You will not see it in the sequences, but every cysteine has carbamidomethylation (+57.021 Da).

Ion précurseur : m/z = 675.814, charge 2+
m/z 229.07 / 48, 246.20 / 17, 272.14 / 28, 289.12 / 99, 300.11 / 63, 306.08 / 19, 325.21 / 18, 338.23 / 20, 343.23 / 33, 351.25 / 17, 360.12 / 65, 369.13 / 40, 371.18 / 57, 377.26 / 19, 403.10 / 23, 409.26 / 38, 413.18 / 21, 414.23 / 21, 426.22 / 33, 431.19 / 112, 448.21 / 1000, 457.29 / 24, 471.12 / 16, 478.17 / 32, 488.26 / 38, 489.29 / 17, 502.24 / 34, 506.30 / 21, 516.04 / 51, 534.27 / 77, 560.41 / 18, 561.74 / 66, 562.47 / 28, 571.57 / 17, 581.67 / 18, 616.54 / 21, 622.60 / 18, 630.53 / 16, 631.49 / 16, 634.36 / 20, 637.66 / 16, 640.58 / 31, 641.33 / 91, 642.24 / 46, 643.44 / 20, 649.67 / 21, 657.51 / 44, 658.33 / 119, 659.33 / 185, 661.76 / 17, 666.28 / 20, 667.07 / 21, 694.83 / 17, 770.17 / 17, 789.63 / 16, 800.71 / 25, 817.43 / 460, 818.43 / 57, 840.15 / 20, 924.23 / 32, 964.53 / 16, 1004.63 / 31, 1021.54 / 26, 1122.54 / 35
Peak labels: y(4) at 478.17 | y(7) at 817.43 | y(7)++ at 409.26 | y(9) at 1021.54 | y(10) at 1122.54 | y(10)++ at 561.74 | b(2) at 229.07 | b(5) at 534.27 | b(4)-H2O at 369.13 | a(5) at 506.30 | y(7) 13C at 818.43
Peptide candidates: {"EVTGFPEIMDGR": "firm"}
Modifications: none; Elemental formula: C58H91N15O20S; Calculated monoisotopic mass: 1349.6286 Da; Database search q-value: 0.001; Protein match: Bifunctional purine biosynthesis protein PurH (purH, P12048); Location: 52-63; Organism: Bacillus subtilis; Precursor neutral mass: 1349.613 Da; Order taken from the database: E1-V2, G4-F5, P6-I8, M9-R12

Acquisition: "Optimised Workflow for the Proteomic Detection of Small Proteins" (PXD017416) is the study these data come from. organism=Bacillus subtilis subsp. subtilis str. 168. The digesting enzyme was trypsin. Ions fragmented via CID. Fragment m/z values are accurate only to about 0.5.